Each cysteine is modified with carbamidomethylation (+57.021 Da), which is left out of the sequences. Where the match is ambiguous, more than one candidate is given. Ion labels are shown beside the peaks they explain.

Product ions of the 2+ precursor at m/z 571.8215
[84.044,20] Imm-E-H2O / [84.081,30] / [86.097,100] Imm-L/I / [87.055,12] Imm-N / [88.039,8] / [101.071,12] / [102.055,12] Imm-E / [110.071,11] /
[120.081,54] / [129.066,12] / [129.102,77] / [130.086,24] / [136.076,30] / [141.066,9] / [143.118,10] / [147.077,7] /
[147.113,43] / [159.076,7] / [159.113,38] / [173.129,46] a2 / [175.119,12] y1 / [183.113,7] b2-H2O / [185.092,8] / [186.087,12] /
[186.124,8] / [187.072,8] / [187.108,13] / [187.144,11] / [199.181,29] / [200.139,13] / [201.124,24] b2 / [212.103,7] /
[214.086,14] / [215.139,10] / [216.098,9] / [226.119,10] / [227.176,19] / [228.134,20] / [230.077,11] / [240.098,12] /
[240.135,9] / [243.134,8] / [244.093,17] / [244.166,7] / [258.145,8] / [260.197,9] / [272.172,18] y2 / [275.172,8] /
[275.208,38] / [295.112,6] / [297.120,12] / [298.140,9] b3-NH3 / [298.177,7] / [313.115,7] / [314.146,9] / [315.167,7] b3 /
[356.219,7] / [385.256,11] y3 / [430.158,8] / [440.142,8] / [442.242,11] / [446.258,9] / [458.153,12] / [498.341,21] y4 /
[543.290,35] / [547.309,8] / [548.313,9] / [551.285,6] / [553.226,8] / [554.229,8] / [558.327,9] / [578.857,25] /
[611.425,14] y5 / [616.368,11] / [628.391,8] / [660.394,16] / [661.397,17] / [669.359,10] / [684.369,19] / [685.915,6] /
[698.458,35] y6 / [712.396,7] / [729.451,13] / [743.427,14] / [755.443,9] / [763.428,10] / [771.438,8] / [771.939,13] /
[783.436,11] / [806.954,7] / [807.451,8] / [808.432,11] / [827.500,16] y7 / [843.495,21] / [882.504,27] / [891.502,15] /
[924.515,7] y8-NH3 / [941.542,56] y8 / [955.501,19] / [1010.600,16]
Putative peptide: SINESILLPR with an M+1 precursor (85%); SIN[Deamidated]ESILLPR (5%)
A deamidated peptide is hard to tell from a heavier isotope of the unmodified one.
Theoretical neutral mass: 1140.6503 Da
Matched intensity: 26%
Precursor neutral mass: 1141.628 Da (M+1 peak)
Stretches of unproven order: S1-I2

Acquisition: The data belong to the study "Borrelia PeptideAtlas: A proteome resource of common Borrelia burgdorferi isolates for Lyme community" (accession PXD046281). The origin of the sample is Borreliella burgdorferi. Sample conditions: run type: fraction series; strain: B31-5A4; extract: total proteome, high pH reversed-phase fractionation; fraction: fraction 4.